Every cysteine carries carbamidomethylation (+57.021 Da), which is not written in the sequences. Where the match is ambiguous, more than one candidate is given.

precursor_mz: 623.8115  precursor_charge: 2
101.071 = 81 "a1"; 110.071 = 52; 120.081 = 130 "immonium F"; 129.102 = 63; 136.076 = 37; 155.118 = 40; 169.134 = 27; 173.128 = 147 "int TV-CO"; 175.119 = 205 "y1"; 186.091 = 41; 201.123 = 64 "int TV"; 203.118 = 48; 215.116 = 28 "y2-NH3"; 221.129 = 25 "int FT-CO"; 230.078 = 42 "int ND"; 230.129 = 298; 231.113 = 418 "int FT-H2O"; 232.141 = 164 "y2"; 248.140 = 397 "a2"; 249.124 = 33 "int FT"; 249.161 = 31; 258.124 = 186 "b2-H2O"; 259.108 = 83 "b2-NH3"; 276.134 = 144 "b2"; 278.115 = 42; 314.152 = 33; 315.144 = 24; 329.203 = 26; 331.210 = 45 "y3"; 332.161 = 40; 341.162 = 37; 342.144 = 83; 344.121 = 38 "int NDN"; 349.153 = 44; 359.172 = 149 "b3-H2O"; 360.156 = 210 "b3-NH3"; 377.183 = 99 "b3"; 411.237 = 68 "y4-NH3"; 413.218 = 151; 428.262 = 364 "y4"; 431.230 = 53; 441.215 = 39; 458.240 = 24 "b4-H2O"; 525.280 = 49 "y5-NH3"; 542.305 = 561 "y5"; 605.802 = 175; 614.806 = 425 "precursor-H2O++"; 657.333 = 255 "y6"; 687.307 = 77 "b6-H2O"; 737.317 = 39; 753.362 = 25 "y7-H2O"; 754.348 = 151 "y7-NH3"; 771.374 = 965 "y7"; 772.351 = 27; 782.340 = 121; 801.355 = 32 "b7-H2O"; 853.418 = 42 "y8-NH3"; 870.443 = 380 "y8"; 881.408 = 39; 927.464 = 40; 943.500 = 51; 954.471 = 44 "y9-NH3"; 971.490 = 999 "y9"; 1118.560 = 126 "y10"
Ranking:
1. QFTVNDNPVGR (confidence 99%)
Mass error: -1.4 ppm
Explained intensity: 81%
Bond coverage: 10 of 10
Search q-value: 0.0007
Neutral mass: 1245.608 Da
Residues whose order the peaks leave open: none

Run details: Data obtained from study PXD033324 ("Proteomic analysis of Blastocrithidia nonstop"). Sample conditions: organism: Blastocrithidia nonstop; strain: p57; material: cells; extract: tryptic peptides (FASP). Digestion of the proteins employed trypsin. The instrument in this experiment was LTQ Orbitrap Elite; ions were fragmented by HCD.